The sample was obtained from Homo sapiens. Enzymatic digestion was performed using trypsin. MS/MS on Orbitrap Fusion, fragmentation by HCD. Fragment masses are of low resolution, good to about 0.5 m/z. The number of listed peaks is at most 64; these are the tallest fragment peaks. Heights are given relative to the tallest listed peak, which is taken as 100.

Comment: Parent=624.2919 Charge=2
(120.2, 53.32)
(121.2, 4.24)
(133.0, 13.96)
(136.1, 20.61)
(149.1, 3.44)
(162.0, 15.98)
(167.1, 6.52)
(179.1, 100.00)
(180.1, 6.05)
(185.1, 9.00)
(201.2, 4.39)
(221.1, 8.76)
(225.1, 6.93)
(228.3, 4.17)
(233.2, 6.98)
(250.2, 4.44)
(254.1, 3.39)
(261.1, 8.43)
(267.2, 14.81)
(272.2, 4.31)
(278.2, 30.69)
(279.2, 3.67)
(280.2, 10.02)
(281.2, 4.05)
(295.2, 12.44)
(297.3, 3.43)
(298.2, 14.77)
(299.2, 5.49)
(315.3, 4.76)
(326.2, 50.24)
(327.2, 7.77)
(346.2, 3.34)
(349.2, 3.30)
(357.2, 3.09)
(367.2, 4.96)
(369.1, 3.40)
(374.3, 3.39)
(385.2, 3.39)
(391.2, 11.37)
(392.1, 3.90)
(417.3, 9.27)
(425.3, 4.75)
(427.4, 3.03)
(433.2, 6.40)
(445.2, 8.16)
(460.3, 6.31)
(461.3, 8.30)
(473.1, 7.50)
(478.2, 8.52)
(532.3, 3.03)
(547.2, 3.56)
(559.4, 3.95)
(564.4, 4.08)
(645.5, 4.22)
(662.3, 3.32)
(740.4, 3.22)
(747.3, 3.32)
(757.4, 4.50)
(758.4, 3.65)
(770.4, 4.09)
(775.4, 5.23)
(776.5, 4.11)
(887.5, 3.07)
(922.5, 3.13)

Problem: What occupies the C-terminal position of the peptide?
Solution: That is cysteine (C).

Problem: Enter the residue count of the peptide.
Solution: 10 residues long.

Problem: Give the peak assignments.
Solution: 179.1 = y1; 326.2 = y2; 473.1 = y3; 770.4 = y6; 278.2 = b2; 391.2 = b3; 478.2 = b4; 662.3 = b6; 775.4 = b7; 922.5 = b8; 162.0 = y1-NH3; 261.1 = b2-NH3; 374.3 = b3-NH3; 460.3 = b4-H2O; 461.3 = b4-NH3; 757.4 = b7-H2O; 250.2 = a2; 120.2 = imm. F; 392.1 = b3 iso1

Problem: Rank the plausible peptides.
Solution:
* YNLSPSIFFC[+57.0215] (prob. 0.99)

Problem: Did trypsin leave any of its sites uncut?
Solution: No missed sites.

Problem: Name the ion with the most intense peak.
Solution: The m/z 179.1 peak is y1, meaning the last residue (C), charge 1+.

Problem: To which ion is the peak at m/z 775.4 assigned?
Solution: m/z 775.4 is labelled b7, which refers to the first 7 residues (YNLSPSI), charge 1+.

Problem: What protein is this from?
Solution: Sorbitol dehydrogenase (SORD, Q00796), residues 111 to 120.